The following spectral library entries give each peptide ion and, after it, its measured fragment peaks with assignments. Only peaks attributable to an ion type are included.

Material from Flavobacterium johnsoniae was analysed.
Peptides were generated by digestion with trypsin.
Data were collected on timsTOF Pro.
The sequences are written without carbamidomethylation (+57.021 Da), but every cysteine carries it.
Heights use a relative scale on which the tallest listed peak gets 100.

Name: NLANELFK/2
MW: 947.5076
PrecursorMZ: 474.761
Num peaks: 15
228.1370 8 b2
294.1801 5 y2
315.1309 3 internal ANE
357.1788 6 internal NEL
389.2556 9 y3-H2O
407.2603 11 y3
417.7387 5 y7^2
465.7599 4 prec-H2O^2
518.2984 3 y4-H2O
536.3113 19 y4
542.2504 4 b5
633.3344 8 y5-NH3
650.3589 60 y5
721.3879 100 y6
834.4739 12 y7
Est. probability: 99%

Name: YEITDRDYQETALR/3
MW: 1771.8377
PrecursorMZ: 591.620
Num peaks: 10
265.1178 3 a2
460.2911 6 y4
589.3325 19 y5
622.2644 5 b5
633.8123 9 y10^2
684.3352 25 y11^2
700.3583 5 y6-NH3
732.3666 17 y12-NH3^2
805.3932 7 y13^2
1480.7393 100 y12
Est. probability: 99%